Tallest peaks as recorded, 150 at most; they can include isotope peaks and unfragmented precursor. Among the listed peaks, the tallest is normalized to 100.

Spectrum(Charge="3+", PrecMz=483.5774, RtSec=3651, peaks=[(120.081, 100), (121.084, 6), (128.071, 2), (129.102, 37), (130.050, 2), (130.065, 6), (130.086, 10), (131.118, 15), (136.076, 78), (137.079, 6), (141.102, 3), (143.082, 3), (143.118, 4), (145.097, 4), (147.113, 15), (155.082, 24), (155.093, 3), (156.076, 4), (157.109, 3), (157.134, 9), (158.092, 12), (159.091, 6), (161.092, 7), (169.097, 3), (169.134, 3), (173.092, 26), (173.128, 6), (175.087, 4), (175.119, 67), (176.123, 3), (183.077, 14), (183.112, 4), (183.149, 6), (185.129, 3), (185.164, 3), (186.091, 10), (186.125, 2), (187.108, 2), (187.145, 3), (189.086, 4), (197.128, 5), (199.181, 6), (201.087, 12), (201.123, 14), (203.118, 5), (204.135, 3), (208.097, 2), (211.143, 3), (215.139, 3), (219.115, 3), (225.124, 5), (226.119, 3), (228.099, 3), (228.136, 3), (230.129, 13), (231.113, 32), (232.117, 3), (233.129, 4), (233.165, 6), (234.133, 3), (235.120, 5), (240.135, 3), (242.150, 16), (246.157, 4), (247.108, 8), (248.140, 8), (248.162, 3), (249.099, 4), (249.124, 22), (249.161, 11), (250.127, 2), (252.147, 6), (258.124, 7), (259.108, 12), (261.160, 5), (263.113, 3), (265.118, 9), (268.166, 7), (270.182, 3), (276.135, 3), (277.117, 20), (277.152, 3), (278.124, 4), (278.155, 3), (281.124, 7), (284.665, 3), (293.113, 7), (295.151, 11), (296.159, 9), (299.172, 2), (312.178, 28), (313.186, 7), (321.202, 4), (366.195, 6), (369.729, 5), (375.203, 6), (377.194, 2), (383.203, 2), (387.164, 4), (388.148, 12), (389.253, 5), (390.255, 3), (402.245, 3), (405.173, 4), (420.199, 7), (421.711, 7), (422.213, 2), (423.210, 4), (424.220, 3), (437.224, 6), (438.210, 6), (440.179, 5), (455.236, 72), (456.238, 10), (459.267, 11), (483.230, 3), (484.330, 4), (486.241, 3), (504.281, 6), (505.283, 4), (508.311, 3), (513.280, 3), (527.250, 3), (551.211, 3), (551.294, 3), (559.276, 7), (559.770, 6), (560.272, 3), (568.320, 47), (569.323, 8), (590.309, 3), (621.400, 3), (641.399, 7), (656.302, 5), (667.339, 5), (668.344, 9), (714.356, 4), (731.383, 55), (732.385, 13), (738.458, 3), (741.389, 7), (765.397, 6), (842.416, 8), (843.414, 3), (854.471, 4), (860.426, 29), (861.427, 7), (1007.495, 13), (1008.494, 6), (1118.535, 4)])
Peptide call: EALQFEYIE[+14.0157]HR, good
Modified residues: methylation on E9 | Chemical formula: C66H97N17O20 | Calculated monoisotopic mass: 1447.7096 Da | Precursor mass error: +0.5 ppm | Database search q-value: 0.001 | Taxon: Treponema denticola | Order not fixed by the main ion series: E1-A2, L3-Q4
Ions assigned: 120.081: immonium F, 136.076: immonium Y, 455.236: y3, 175.119: y1, 731.383: y5, 568.320: y4, 860.426: y6, 312.178: y2, 173.092: a2, 249.124: internal FE-CO, 277.117: internal FE, 242.150: internal LQ, 183.077: b2-H2O, 1007.495: y7, 732.385: y5 isotope, 259.108: internal FE-H2O, 201.087: b2, 158.092: y1-NH3, 249.161: internal YI-CO, 295.151: y2-NH3, 456.238: y3 isotope, 157.134: internal AL-CO, 265.118: internal EY-CO, 296.159: b3-H2O, 569.323: y4 isotope, 842.416: y6-H2O, 248.140: internal QF-CO, 861.427: y6 isotope, 281.124: internal E[+14.0157]H, 559.276: y8-H2O++, 421.711: y6-H2O++, 313.186: internal ALQ, 293.113: internal EY, 137.079: immonium Y isotope, 366.195: y5++, 121.084: immonium F isotope, 559.770: y8-NH3++, 438.210: y3-NH3, 1008.494: y7 isotope, 437.224: y3-H2O, 440.179: internal FEY, 714.356: y5-NH3, 1118.535: y8-NH3, 387.164: internal QFE-H2O, 405.173: internal QFE, 551.294: y4-NH3, 185.129: internal AL, 176.123: y1 isotope, 560.272: y8-NH3++ isotope, 219.115: y3-H2O++, 157.109: y1-H2O, 843.414: y6-H2O isotope, 424.220: b4-H2O, 276.135: internal QF, 277.152: internal YI, 284.665: y4++, 263.113: internal E[+14.0157]H-H2O, 422.213: y6-H2O++ isotope, 250.127: internal FE-CO isotope

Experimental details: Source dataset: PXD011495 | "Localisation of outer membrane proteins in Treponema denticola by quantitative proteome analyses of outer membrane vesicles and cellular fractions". Sample organism: Treponema denticola ATCC 35405. Sample details: strain: ATCC 35405. The proteins were cleaved with trypsin. Acquisition instrument: Q Exactive.